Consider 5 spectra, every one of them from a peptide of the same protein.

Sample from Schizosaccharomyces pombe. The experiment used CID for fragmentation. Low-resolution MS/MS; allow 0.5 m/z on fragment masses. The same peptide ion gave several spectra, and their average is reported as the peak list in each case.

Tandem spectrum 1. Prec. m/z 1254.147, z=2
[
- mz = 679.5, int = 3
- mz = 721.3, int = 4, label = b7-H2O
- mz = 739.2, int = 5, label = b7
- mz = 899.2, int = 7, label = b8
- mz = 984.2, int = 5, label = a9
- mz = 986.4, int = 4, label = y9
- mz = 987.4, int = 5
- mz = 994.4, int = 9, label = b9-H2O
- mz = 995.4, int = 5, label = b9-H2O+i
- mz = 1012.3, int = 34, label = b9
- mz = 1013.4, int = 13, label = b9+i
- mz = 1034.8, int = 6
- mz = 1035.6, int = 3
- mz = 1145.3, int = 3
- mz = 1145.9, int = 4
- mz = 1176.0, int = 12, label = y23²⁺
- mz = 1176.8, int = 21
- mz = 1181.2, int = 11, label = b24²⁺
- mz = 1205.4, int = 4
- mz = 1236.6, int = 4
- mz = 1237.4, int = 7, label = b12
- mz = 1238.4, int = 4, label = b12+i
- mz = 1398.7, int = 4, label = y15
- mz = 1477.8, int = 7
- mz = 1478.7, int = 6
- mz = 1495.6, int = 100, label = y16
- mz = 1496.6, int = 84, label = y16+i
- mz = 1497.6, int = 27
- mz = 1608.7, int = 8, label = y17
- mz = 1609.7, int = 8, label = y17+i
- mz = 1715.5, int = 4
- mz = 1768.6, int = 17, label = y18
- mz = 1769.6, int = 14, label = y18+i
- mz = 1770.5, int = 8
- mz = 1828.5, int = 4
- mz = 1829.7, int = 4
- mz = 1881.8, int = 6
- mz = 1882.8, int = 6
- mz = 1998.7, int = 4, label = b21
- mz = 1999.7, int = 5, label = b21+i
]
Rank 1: VGPGEWIC(cam)IPGAGGGLGHLAVQYAK
Reliability: 99%

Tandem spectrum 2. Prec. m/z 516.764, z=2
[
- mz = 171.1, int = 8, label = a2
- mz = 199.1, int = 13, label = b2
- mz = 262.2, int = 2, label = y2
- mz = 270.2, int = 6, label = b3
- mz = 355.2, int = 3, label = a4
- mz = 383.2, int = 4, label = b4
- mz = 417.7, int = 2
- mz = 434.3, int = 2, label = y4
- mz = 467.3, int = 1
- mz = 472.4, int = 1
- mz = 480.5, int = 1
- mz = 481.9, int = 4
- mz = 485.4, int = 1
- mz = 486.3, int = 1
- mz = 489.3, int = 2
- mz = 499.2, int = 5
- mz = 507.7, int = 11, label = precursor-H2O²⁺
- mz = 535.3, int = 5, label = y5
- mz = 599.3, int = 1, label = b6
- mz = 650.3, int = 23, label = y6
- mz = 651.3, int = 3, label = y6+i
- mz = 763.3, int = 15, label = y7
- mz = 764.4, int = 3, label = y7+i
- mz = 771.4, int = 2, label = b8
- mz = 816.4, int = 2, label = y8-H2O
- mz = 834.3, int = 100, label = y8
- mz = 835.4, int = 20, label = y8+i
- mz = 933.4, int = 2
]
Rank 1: VVAIDTGDDK
Reliability: 99%

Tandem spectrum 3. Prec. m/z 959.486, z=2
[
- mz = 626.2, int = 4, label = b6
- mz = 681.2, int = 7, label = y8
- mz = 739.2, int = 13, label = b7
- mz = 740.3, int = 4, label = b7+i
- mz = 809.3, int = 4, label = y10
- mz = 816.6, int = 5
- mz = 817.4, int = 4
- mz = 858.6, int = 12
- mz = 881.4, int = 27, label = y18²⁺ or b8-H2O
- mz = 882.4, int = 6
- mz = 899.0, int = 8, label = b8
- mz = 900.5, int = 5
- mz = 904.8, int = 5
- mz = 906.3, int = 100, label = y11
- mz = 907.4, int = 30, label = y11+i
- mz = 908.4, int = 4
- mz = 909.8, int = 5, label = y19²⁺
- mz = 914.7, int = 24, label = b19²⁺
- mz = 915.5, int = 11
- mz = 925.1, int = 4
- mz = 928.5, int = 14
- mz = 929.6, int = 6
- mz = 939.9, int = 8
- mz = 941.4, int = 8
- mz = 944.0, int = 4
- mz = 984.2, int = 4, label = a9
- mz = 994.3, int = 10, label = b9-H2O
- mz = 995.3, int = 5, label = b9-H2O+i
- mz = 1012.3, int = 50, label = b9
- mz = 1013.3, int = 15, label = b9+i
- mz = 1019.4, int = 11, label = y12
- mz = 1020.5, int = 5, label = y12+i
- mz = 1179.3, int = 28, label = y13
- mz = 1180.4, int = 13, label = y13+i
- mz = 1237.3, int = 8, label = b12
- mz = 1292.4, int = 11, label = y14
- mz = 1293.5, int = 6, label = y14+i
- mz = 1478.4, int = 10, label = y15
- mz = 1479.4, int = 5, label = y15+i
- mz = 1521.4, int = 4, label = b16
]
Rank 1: VGPGEWIC(cam)IPGAGGGLGHLA
Reliability: 99%

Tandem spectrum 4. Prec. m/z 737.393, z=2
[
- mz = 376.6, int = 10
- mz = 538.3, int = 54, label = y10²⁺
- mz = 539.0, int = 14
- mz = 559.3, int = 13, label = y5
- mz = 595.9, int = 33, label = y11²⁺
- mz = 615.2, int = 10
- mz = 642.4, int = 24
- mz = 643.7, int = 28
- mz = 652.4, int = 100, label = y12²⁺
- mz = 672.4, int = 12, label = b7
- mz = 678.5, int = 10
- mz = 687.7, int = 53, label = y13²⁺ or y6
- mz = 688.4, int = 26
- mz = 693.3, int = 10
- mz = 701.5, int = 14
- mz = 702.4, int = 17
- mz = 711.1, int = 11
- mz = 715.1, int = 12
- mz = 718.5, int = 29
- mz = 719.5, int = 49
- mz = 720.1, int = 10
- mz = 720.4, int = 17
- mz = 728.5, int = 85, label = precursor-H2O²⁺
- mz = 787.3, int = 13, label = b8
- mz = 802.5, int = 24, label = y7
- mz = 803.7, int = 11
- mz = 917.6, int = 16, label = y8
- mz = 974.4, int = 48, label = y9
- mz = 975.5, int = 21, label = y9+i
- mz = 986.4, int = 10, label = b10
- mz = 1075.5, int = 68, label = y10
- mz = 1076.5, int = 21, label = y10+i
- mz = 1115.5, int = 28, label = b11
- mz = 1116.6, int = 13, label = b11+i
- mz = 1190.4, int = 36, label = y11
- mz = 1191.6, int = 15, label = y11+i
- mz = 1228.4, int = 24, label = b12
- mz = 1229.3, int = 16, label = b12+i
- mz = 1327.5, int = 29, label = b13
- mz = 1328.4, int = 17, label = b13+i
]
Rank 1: VAIDTGDDKAELVK
Reliability: 99%

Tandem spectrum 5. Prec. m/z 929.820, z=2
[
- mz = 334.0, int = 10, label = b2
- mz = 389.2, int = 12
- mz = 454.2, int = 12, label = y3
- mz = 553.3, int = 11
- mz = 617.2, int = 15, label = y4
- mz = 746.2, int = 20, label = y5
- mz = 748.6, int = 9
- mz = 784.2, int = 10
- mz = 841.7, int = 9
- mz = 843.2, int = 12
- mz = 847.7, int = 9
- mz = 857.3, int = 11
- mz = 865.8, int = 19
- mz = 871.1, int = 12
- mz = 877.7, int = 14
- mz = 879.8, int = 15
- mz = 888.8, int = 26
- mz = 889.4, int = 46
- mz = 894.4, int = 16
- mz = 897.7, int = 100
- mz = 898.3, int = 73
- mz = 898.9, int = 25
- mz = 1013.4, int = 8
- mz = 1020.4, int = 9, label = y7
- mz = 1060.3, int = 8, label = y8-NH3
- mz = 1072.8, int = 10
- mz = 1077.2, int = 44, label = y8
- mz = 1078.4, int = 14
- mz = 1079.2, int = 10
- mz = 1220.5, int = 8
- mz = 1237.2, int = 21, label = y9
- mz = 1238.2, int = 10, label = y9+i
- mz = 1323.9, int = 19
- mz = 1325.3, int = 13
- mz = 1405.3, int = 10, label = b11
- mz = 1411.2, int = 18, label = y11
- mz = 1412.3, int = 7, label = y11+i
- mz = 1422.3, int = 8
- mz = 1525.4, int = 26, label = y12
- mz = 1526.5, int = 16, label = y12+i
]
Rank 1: WM(ox)NSSC(cam)GNC(cam)EYC(cam)M(ox)K
Reliability: 99%

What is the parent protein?
Alcohol dehydrogenase (adh1, P00332).

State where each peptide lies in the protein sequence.
WMNSSCGNCEYCMK (95-108), VGPGEWICIPGAGGGLGHLA (170-189), VGPGEWICIPGAGGGLGHLAVQYAK (170-194), VVAIDTGDDK (200-209), VAIDTGDDKAELVK (201-214).

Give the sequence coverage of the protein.
The sequence coverage is 54 of 350 residues, equal to 15%.